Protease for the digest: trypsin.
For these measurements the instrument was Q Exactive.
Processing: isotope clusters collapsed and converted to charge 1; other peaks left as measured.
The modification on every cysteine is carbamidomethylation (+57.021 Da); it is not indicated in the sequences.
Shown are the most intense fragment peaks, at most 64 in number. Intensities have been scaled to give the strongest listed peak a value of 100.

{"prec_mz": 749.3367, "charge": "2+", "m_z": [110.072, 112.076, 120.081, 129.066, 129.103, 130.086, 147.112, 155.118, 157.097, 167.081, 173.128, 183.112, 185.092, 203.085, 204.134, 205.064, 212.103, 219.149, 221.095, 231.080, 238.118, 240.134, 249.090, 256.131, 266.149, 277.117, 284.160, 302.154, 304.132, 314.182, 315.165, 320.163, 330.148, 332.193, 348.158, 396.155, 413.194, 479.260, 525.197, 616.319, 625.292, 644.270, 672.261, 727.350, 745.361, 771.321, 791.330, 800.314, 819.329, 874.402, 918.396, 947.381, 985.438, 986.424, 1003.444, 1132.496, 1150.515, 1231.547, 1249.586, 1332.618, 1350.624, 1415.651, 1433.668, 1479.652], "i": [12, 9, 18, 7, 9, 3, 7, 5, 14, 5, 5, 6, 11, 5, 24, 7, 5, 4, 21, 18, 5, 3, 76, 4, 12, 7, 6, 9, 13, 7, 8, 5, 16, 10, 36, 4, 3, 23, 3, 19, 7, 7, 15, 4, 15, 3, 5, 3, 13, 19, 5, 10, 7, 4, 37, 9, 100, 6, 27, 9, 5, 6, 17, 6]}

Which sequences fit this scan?
M(ox)TVFEEEHFQGK - secure

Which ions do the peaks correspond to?
110.07	imm. H
120.08	imm. F
129.10	y1-H2O
130.09	y1-NH3
147.11	y1
185.09	b2-CH4SO
204.13	y2
221.10	a2
231.08	b2-H2O
249.09	b2
277.12	internal FE
284.16	b3-CH4SO
314.18	y3-H2O
315.17	y3-NH3
320.16	a3
330.15	b3-H2O
332.19	y3
348.16	b3
413.19	internal HFQ
479.26	y4
525.20	internal EEEH
616.32	y5
625.29	y10++
727.35	y6-H2O
745.36	y6
874.40	y7
985.44	y8-H2O
986.42	y8-NH3
1003.44	y8
1132.50	y9-H2O
1150.52	y9
1249.59	y10
1332.62	y11-H2O
1350.62	y11

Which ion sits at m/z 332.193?
The signal at m/z 332.193 corresponds to y3, namely the last 3 residues (QGK), charge 1+.